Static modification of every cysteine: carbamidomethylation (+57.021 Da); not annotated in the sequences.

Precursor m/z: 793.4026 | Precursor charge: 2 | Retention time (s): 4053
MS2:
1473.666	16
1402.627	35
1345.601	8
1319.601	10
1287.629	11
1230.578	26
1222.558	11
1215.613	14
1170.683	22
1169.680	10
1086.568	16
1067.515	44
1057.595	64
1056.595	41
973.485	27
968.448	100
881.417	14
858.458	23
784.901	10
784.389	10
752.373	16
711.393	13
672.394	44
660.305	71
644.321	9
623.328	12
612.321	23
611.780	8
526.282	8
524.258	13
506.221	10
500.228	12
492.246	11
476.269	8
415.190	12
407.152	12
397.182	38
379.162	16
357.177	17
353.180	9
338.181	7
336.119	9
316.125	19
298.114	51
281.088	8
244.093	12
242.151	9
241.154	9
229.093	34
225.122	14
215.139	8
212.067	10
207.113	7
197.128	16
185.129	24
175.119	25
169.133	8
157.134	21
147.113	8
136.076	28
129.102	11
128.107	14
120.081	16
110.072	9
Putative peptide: [+42.0106]-LSQELDFVSHNVR - likely
Annotated peaks: {"y_1": 175.119, "y_5": 612.321, "y_6": 711.393, "y_7": 858.458, "y_8": 973.485, "y_9": 1086.568, "y_10": 1215.613, "b_2-18": 225.122, "b_3-18": 353.180, "a_1": 128.107, "a_2": 215.139, "imm(H)": 110.072, "imm(F)": 120.081}

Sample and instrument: In terms of species, the sample is from Mus musculus. Conditions of this sample: strain: C57BL/6; material: jejunum enterocytes. Digestion protease: trypsin. Peptides were fragmented with HCD.